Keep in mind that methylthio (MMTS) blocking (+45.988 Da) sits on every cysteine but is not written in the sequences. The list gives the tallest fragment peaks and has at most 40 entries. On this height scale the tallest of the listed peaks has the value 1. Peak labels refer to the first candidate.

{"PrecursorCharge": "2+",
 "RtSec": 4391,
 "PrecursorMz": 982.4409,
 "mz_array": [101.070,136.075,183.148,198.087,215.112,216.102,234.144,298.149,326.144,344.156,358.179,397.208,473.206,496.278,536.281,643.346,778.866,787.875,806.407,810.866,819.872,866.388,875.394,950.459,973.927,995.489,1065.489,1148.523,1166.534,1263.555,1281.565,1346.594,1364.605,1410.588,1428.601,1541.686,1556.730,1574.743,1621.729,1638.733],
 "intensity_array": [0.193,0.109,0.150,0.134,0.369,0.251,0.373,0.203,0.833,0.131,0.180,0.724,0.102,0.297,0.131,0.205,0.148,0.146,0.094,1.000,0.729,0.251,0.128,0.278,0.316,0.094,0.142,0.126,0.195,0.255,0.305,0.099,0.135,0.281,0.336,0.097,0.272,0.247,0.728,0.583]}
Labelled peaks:
y14-H2O^2: 810.866
b3: 326.144
y14^2: 819.872
y14-NH3: 1621.729
y3: 397.208
y14: 1638.733
y2: 234.144
y12: 1428.601
prec-NH3^2: 973.927
y11: 1281.565
y4: 496.278
y12-H2O: 1410.588
y8: 950.459
y11-H2O: 1263.555
y14-CH4SO: 1574.743
y5: 643.346
a3: 298.149
y10: 1166.534
immonium Q: 101.070
internal PIM(ox): 358.179
y14-CH4SO^2: 787.875
y9: 1065.489
y12-CH4SO: 1364.605
b2: 198.087
b5: 536.281
y15-NH3^2: 875.394
y10-H2O: 1148.523
immonium Y: 136.075
internal PIM(ox)D: 473.206
y13: 1541.686
y6: 806.407
Peptide: NT(-h2o)QPIM(ox)DTDGSYFVYSK
Probability correct: 80%
Not ruled out: none close
Measured neutral mass: 1962.867 Da

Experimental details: Protease for the digest: trypsin. MS/MS acquired on LTQ Orbitrap Elite.